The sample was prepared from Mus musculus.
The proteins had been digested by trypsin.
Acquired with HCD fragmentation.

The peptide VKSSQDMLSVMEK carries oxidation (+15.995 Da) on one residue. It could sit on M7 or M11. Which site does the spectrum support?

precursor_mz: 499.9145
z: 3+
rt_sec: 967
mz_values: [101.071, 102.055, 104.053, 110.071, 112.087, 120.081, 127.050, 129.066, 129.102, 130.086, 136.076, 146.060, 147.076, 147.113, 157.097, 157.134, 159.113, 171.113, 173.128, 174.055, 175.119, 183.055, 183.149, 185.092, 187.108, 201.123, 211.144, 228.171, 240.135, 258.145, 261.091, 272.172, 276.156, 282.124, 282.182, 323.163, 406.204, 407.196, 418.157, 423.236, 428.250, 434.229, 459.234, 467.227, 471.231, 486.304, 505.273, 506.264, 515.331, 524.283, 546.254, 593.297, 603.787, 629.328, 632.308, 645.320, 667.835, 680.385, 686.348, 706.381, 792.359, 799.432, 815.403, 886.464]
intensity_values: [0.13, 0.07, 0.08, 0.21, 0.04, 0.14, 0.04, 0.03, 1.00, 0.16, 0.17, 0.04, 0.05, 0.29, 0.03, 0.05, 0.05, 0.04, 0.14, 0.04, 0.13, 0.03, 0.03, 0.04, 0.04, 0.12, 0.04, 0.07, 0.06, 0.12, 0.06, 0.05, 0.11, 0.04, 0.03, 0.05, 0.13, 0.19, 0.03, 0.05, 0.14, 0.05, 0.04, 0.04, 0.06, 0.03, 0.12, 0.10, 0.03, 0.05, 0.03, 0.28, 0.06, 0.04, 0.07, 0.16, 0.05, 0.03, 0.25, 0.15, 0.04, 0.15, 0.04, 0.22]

The modification lies on M7, hence VKSSQDM[+15.9949]LSVMEK. M7, not M11, is consistent with y3 at 407.196, y5 at 593.297 and y6 at 706.381.

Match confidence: near certain
Interpreted peaks: y1-H2O 129.102 | y1 147.113 | y5 593.297 | y3 407.196 | b6 645.320 | y1-NH3 130.086 | y6 706.381 | imm(Q) 101.071 | y2-H2O 258.145 | y2 276.156 | y4 506.264 | imm(M) 104.053 | b2 228.171 | imm(E) 102.055 | b6^2 323.163 | b2-NH3 211.144 | b7 792.359 | internal-SSQD 418.157